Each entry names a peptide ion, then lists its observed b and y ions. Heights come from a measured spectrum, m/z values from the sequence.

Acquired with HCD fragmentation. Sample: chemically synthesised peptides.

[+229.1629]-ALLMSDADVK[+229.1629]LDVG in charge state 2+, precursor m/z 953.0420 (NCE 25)
BEGIN PEAKS
#1 301.207 | 13.0 (b1)
#2 414.291 | 21.0 (b2)
#3 527.375 | 23.0 (b3)
#4 658.416 | 15.0 (b4)
#5 745.448 | 8.0 (b5)
#6 751.936 | 20.0 (b10^2)
#7 760.477 | 8.0 (y5)
#8 808.478 | 20.0 (b11^2)
#9 859.545 | 27.0 (y6)
#10 860.475 | 20.0 (b6)
#11 865.992 | 100.0 (b12^2)
#12 915.526 | 45.0 (b13^2)
#13 931.512 | 6.0 (b7)
#14 974.572 | 4.0 (y7)
#15 1045.609 | 17.0 (y8)
#16 1046.539 | 24.0 (b8)
#17 1145.607 | 5.0 (b9)
#18 1160.636 | 3.0 (y9)
#19 1247.668 | 8.0 (y10)
#20 1378.708 | 6.0 (y11)
#21 1491.793 | 3.0 (y12)
END PEAKS

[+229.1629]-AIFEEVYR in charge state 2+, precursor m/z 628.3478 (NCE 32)
BEGIN PEAKS
#1 175.119 | 62.0 (y1)
#2 301.207 | 44.0 (b1)
#3 338.182 | 8.0 (y2)
#4 414.291 | 28.0 (b2)
#5 437.251 | 38.0 (y3)
#6 561.360 | 25.0 (b3)
#7 566.293 | 27.0 (y4)
#8 690.402 | 48.0 (b4)
#9 695.336 | 7.0 (y5)
#10 819.445 | 100.0 (b5)
#11 842.404 | 26.0 (y6)
#12 918.513 | 60.0 (b6)
#13 955.488 | 30.0 (y7)
#14 1081.577 | 20.0 (b7)
END PEAKS

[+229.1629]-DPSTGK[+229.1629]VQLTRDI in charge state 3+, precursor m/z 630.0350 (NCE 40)
BEGIN PEAKS
#1 132.102 | 1.8 (y1)
#2 247.129 | 1.8 (y2)
#3 345.197 | 100.0 (b1)
#4 403.230 | 3.6 (y3)
#5 442.250 | 1.8 (b2)
#6 504.278 | 5.5 (y4)
#7 522.808 | 21.8 (b6^2)
#8 529.282 | 3.6 (b3)
#9 572.342 | 20.0 (b7^2)
#10 601.377 | 3.6 (y8^2)
#11 617.362 | 3.6 (y5)
#12 629.888 | 12.7 (y9^2)
#13 636.372 | 30.9 (b8^2)
#14 680.411 | 3.6 (y10^2)
#15 692.914 | 10.9 (b9^2)
#16 723.927 | 5.5 (y11^2)
#17 743.438 | 5.5 (b10^2)
#18 745.420 | 5.5 (y6)
#19 772.454 | 81.8 (y12^2)
#20 844.489 | 5.5 (y7)
END PEAKS

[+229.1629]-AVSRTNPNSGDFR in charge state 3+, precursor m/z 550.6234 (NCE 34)
BEGIN PEAKS
#1 175.119 | 13.0 (y1)
#2 301.207 | 2.0 (b1)
#3 322.187 | 59.0 (y2)
#4 396.685 | 6.0 (y7^2)
#5 400.276 | 3.0 (b2)
#6 429.753 | 7.0 (b6^2)
#7 487.308 | 1.0 (b3)
#8 494.236 | 2.0 (y4)
#9 535.301 | 4.0 (b8^2)
#10 578.817 | 2.0 (b9^2)
#11 581.268 | 4.0 (y5)
#12 582.281 | 1.0 (y10^2)
#13 607.328 | 4.0 (b10^2)
#14 664.841 | 100.0 (b11^2)
#15 675.331 | 2.0 (y12^2)
#16 695.311 | 3.0 (y6)
#17 738.376 | 7.0 (b12^2)
#18 792.363 | 6.0 (y7)
END PEAKS

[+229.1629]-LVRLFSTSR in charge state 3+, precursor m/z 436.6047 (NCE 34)
BEGIN PEAKS
#1 175.119 | 56.4 (y1)
#2 225.619 | 1.1 (y4^2)
#3 262.151 | 8.5 (y2)
#4 299.153 | 4.3 (y5^2)
#5 299.716 | 60.6 (b3^2)
#6 343.254 | 39.4 (b1)
#7 355.695 | 2.1 (y6^2)
#8 356.258 | 6.4 (b4^2)
#9 363.199 | 25.5 (y3)
#10 429.792 | 9.6 (b5^2)
#11 433.746 | 3.2 (y7^2)
#12 442.323 | 30.9 (b2)
#13 450.231 | 100.0 (y4)
#14 473.308 | 12.8 (b6^2)
#15 483.280 | 16.0 (y8^2)
#16 523.832 | 23.4 (b7^2)
#17 567.348 | 43.6 (b8^2)
#18 597.299 | 53.2 (y5)
#19 710.383 | 24.5 (y6)
END PEAKS

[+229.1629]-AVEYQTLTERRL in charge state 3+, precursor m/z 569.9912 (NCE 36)
BEGIN PEAKS
#1 132.102 | 6.0 (y1)
#2 222.656 | 50.0 (y3^2)
#3 287.177 | 3.0 (y4^2)
#4 288.203 | 8.0 (y2)
#5 301.207 | 11.0 (b1)
#6 337.701 | 4.0 (y5^2)
#7 394.243 | 3.0 (y6^2)
#8 400.276 | 19.0 (b2)
#9 444.304 | 7.0 (y3)
#10 444.767 | 3.0 (y7^2)
#11 508.796 | 4.0 (y8^2)
#12 529.318 | 100.0 (b3)
#13 590.328 | 19.0 (y9^2)
#14 654.849 | 5.0 (y10^2)
#15 674.394 | 8.0 (y5)
#16 692.382 | 36.0 (b4)
#17 704.383 | 14.0 (y11^2)
#18 710.885 | 16.0 (b10^2)
#19 820.440 | 18.0 (b5)
#20 921.488 | 12.0 (b6)
#21 1264.662 | 6.0 (b9)
END PEAKS

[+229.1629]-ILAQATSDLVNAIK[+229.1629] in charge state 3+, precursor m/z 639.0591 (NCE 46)
BEGIN PEAKS
#1 343.254 | 41.0 (b1)
#2 376.276 | 100.0 (y1)
#3 456.338 | 63.0 (b2)
#4 489.360 | 52.0 (y2)
#5 527.375 | 82.0 (b3)
#6 560.397 | 26.0 (y3)
#7 655.434 | 88.0 (b4)
#8 674.440 | 36.0 (y4)
#9 726.471 | 45.0 (b5)
#10 773.508 | 8.0 (y5)
#11 827.519 | 8.0 (b6)
#12 914.551 | 2.0 (b7)
#13 1029.578 | 48.0 (b8)
#14 1142.662 | 4.0 (b9)
END PEAKS

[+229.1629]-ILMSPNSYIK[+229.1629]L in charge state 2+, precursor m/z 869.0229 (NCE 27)
BEGIN PEAKS
#1 343.254 | 100.0 (b1)
#2 456.338 | 76.0 (b2)
#3 489.360 | 39.0 (y2)
#4 587.379 | 76.0 (b3)
#5 602.444 | 11.0 (y3)
#6 674.411 | 72.0 (b4)
#7 765.507 | 6.0 (y4)
#8 803.476 | 87.0 (b10^2)
#9 852.539 | 11.0 (y5)
#10 966.582 | 6.0 (y6)
#11 972.539 | 6.0 (b7)
#12 1063.635 | 67.0 (y7)
#13 1135.602 | 8.0 (b8)
#14 1150.667 | 52.0 (y8)
#15 1248.686 | 9.0 (b9)
#16 1281.707 | 36.0 (y9)
#17 1394.792 | 41.0 (y10)
END PEAKS

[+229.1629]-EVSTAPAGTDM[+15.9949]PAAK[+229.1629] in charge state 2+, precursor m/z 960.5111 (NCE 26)
BEGIN PEAKS
#1 359.213 | 16.0 (b1)
#2 376.276 | 18.0 (y1)
#3 447.313 | 10.0 (y2)
#4 458.281 | 24.0 (b2)
#5 545.313 | 12.0 (b3)
#6 602.316 | 9.0 (y10^2)
#7 615.403 | 24.0 (y4)
#8 637.834 | 3.0 (y11^2)
#9 646.361 | 23.0 (b4)
#10 717.398 | 100.0 (b5)
#11 731.874 | 1.0 (y13^2)
#12 762.438 | 32.0 (y5)
#13 781.408 | 3.0 (y14^2)
#14 814.451 | 3.0 (b6)
#15 877.465 | 3.0 (y6)
#16 885.488 | 12.0 (b7)
#17 942.509 | 8.0 (b8)
#18 978.513 | 2.0 (y7)
#19 1035.534 | 9.0 (y8)
#20 1043.557 | 4.0 (b9)
#21 1106.571 | 3.0 (y9)
#22 1158.584 | 37.0 (b10)
#23 1203.624 | 65.0 (y10)
#24 1274.661 | 11.0 (y11)
#25 1305.619 | 11.0 (b11)
#26 1375.709 | 5.0 (y12)
#27 1462.741 | 12.0 (y13)
#28 1544.746 | 6.0 (b14)
#29 1561.809 | 6.0 (y14)
END PEAKS

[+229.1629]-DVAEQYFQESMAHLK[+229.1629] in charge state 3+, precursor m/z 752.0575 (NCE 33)
BEGIN PEAKS
#1 313.713 | 31.0 (y3^2)
#2 345.197 | 56.0 (b1)
#3 349.232 | 6.0 (y4^2)
#4 376.276 | 100.0 (y1)
#5 414.752 | 6.0 (y5^2)
#6 444.266 | 13.0 (b2)
#7 458.268 | 15.0 (y6^2)
#8 489.360 | 74.0 (y2)
#9 515.303 | 25.0 (b3)
#10 626.419 | 44.0 (y3)
#11 644.345 | 38.0 (b4)
#12 660.353 | 4.0 (y9^2)
#13 697.456 | 29.0 (y4)
#14 772.404 | 73.0 (b5)
#15 828.496 | 10.0 (y5)
#16 915.528 | 14.0 (y6)
#17 935.467 | 47.0 (b6)
#18 1044.571 | 13.0 (y7)
#19 1082.536 | 18.0 (b7)
#20 1172.630 | 4.0 (y8)
#21 1210.594 | 5.0 (b8)
#22 1339.637 | 4.0 (b9)
#23 1628.746 | 4.0 (b12)
END PEAKS

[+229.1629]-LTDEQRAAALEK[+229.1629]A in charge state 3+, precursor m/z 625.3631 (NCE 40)
BEGIN PEAKS
#1 343.254 | 33.3 (b1)
#2 444.302 | 13.3 (b2)
#3 447.313 | 40.0 (y2)
#4 486.769 | 22.2 (b6^2)
#5 529.830 | 6.7 (y8^2)
#6 557.806 | 7.8 (b8^2)
#7 559.329 | 100.0 (b3)
#8 576.355 | 37.8 (y3)
#9 593.859 | 66.7 (y9^2)
#10 649.867 | 6.7 (b10^2)
#11 658.380 | 47.8 (y10^2)
#12 688.371 | 48.9 (b4)
#13 714.388 | 14.4 (b11^2)
#14 715.894 | 4.4 (y11^2)
#15 760.477 | 27.8 (y5)
#16 766.418 | 11.1 (y12^2)
#17 816.430 | 17.8 (b5)
#18 831.514 | 26.7 (y6)
#19 902.551 | 23.3 (y7)
END PEAKS